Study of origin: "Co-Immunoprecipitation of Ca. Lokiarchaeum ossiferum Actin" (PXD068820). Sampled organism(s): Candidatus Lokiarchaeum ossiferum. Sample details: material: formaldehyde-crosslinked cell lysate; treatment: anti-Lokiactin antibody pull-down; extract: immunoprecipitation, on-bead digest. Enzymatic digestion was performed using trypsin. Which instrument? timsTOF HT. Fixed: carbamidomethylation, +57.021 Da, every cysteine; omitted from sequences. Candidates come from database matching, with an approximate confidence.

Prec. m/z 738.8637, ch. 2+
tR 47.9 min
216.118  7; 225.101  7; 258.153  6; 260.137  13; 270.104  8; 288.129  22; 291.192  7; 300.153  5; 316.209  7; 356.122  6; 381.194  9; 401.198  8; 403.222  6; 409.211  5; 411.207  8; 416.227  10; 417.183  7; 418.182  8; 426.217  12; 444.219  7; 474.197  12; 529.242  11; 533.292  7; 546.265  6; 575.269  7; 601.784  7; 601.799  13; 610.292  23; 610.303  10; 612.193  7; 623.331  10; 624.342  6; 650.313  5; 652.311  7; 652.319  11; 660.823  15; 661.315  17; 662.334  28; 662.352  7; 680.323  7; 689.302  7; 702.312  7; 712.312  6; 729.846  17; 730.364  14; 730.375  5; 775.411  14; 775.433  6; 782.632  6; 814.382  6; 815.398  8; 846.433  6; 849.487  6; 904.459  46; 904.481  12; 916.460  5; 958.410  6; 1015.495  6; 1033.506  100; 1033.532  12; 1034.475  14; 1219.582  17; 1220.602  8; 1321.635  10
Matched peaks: 533.292 is y5; 662.334 is y6; 775.411 is y7; 904.459 is y8; 1033.506 is y9; 1219.582 is y10; 610.292 is y10(2+); 660.823 is y11(2+); 444.219 is b4; 702.312 is b6; 815.398 is b7; 1015.495 is y9-H2O; 601.784 is y10-NH3(2+); 652.311 is y11-NH3(2+); 426.217 is b4-H2O; 416.227 is a4; 729.846 is parent-H2O(2+); 730.364 is parent-NH3(2+)
Putative IDs:
1) GVTWEELEADTVK (confidence 99%)
Molecular formula: C65H101N15O24; Monoisotopic mass: 1475.7144 Da; Precursor error: -1.0 ppm; Share of listed intensity explained: 48%; Backbone bonds with an ion: 7 of 12; From protein: Fatty acid oxidation complex subunit alpha (NEF87_005038, A0ABY6HZE6); Precursor neutral mass: 1475.713 Da